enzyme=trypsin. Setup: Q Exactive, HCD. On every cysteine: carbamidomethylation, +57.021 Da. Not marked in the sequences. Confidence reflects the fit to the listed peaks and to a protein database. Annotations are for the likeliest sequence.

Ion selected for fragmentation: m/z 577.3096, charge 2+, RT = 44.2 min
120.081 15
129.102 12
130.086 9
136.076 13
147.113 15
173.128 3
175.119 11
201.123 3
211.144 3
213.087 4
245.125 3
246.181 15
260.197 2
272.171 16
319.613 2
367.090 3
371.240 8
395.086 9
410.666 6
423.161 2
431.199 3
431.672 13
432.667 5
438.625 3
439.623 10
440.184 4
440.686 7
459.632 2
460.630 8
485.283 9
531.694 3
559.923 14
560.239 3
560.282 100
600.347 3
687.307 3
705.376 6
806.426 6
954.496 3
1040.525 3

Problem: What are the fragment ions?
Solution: {"147.113": "y1 +K", "246.181": "y2 +V", "705.376": "y6", "806.426": "y7 +T", "1040.525": "y9 +SF", "201.123": "b2 +LS", "129.102": "y1-H2O", "130.086": "y1-NH3", "173.128": "a2", "120.081": "imm(F)"}

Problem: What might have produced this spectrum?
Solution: LSFTTDKDVK (99%)

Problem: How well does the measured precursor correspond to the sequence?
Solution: Calculated m/z: 577.3086; error: +1.7 ppm.

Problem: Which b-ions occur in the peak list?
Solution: b2.

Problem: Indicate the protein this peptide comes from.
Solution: Dolichyl-diphosphooligosaccharide--protein glycosyltransferase subunit WBP1 (WBP1, P33767), residues 364 to 373.